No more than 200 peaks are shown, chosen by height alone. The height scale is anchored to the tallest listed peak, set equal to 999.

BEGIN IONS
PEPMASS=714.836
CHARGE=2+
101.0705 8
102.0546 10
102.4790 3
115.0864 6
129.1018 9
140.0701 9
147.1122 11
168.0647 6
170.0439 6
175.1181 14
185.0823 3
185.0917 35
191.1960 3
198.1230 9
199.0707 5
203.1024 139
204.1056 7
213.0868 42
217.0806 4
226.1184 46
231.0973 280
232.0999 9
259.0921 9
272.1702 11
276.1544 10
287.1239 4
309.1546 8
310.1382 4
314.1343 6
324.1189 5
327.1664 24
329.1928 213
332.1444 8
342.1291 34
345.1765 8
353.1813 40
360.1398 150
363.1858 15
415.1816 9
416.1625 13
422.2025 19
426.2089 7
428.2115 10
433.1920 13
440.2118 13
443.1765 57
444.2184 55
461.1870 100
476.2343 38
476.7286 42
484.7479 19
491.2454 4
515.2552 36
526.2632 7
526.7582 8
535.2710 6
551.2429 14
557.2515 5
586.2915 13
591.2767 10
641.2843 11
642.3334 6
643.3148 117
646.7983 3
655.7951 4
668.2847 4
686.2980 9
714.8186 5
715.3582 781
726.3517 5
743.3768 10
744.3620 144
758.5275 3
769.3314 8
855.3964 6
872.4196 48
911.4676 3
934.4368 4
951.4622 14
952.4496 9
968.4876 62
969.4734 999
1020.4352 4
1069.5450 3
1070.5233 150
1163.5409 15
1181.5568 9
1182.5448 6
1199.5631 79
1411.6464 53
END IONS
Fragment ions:
175.1181,y1+ +R
272.1702,y2+ +P
329.1928,y3+ +G
642.3334,y7+
743.3768,y8+ +T
968.4876,y10+ +PQ
484.7479,y10++
1069.5450,y11+ +T
535.2710,y11++
231.0973,b2+ +TE
360.1398,b3+ +E
461.1870,b4+ +T
686.2980,b6+ +PQ
426.2089,y4-NH3+
726.3517,y8-NH3+
363.1858,y8-H2O++
951.4622,y10-NH3+
476.2343,y10-NH3++
526.2632,y11-H2O++
526.7582,y11-NH3++
1181.5568,y12-NH3+
591.2767,y12-NH3++
655.7951,y13-NH3++
213.0868,b2-H2O+
342.1291,b3-H2O+
443.1765,b4-H2O+
668.2847,b6-H2O+
769.3314,b7-H2O+
203.1024,a2+
332.1444,a3+
433.1920,a4+
309.1546,int(TPQ-H2O)
327.1664,int(TPQ)
428.2115,int(TPQT)
101.0705,immonium Q
102.0546,immonium E
204.1056,a2+ iso1
232.0999,b2+ iso1
Possible identities:
1. TEETPQTGAANGPR - high, 99%
Elemental formula: C57H93N19O24
Monoisotopic mass: 1427.6641 Da
Intensity explained: 32%
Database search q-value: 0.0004

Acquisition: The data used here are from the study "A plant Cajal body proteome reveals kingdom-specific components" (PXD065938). The sample originates from Nicotiana benthamiana. The sample: material: leaf nuclear fractions and isolated Cajal bodies; extract: fluorescence-activated sorted nuclei and particles, crosslink reversed; method: label-free, Orbitrap Exploris 480, top20 HCD; pooled peak list. Proteins were digested with trypsin. Fragment m/z values are singly charged equivalents where a charge could be assigned, and as recorded otherwise.